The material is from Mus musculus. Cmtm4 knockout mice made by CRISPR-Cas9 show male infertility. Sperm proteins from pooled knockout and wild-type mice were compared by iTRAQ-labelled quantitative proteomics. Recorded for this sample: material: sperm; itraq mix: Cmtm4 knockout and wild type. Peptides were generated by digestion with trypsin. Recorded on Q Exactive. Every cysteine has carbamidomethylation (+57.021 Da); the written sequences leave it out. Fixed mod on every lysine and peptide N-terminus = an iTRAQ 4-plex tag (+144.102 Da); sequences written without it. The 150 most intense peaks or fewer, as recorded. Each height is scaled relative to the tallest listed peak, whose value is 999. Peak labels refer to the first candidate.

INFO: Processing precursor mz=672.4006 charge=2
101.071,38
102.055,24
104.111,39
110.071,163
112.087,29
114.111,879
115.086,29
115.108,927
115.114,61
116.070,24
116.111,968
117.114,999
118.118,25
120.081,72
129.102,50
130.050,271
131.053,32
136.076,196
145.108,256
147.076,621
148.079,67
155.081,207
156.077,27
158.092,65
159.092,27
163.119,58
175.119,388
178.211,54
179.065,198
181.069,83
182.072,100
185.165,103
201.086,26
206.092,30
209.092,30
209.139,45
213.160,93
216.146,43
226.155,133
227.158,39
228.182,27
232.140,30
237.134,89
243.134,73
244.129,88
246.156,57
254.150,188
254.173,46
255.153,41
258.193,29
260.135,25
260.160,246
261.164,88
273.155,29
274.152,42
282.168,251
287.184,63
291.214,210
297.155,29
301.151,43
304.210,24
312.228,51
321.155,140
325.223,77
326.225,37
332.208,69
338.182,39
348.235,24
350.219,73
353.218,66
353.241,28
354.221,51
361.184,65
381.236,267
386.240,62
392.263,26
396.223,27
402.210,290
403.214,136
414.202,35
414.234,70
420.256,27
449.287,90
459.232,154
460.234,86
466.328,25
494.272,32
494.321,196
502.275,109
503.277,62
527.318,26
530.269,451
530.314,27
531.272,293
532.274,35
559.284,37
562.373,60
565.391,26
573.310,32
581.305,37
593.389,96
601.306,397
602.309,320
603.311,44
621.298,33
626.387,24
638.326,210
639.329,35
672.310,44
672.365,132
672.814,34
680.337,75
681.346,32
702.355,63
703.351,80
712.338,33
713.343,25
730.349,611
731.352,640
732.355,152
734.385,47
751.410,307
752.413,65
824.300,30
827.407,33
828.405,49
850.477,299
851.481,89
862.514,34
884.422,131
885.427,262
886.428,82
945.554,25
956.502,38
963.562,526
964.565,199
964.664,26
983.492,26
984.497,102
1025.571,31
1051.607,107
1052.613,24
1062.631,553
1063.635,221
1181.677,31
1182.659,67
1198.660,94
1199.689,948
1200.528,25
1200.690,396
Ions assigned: y1 175.12, y2 338.18, y4 494.27, y5 581.31, y6 638.33, y7 751.41, y8 850.48, y9 963.56, y10 1062.63, b1 282.17, b2 381.24, b3 494.32, b4 593.39, y1-NH3 158.09, y2-NH3 321.16, y6-NH3 621.30, y7-NH3 734.39, y9-H2O 945.55, a1 254.17, a2 353.24, a3 466.33, a4 565.39, internal SGV 244.13, internal GSGV 301.15, internal VLV 312.23, imm. H 110.07, imm. R-NH3 112.09, imm. Y 136.08, intact tag 145.11, tag reporter 114.11, tag reporter 115.11, tag reporter 115.11, tag reporter 116.11, tag reporter 117.11, tag reporter 13C 118.12, y6 13C 639.33, y7 13C 752.41, y8 13C 851.48, y9 13C 964.57, y10 13C 1063.64
Candidate peptides:
1. HVLVLGSGVYR - secure, 99%
Elemental formula: C59[13C]3H102N17[15N]O15 | Bonds covered: 9 of 10 | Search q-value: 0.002 | Protein match: Multifunctional protein CAD (Cad, B2RQC6) | Position in protein: 934-944 | Species: Mus musculus | Observed mass: 1342.787 Da | Peptide ends: one end was not made by the enzyme